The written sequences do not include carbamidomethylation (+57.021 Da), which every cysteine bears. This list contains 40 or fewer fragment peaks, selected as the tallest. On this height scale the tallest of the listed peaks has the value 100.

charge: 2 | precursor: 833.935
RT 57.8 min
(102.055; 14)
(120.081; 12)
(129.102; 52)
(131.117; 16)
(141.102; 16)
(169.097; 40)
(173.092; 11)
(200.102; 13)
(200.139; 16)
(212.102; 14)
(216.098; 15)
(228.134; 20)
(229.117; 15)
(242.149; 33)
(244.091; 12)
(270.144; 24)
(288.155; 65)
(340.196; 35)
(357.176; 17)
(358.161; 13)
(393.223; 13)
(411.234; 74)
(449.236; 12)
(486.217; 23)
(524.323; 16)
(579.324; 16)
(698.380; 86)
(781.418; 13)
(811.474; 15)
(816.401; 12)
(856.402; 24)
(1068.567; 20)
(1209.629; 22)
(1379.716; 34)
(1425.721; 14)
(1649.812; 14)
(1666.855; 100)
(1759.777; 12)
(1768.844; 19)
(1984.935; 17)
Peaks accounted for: y3 (288.155), y7 (698.380), y8 (811.474), y11 (1068.567), y14 (1425.721), b2 (242.149), b3 (357.176), b4 (486.217), b8 (856.402), b13 (1379.716), y1-H2O (102.055), y2-H2O (173.092), y3-H2O (270.144), precursor (1666.855), internal PNK (340.196), internal DEI (358.161), internal PNKA (411.234), internal PNKAPA (579.324)
Putative peptide: LQDEIDAALPNKAPAT, 90%
Calculated monoisotopic mass: 1665.8574 Da; Matched intensity: 61%; Protein: Cytochrome P450 3A13 (Cyp3a13, Q64464); Taxon: Mus musculus; Precursor neutral mass: 1665.855 Da

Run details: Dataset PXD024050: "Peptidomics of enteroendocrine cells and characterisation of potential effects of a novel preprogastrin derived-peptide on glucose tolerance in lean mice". The sample under study is from Mus musculus. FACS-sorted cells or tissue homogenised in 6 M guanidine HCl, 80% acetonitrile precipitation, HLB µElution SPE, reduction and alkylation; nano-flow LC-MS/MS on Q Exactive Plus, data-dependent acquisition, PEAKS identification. Proteolytic digestion was not part of the sample preparation.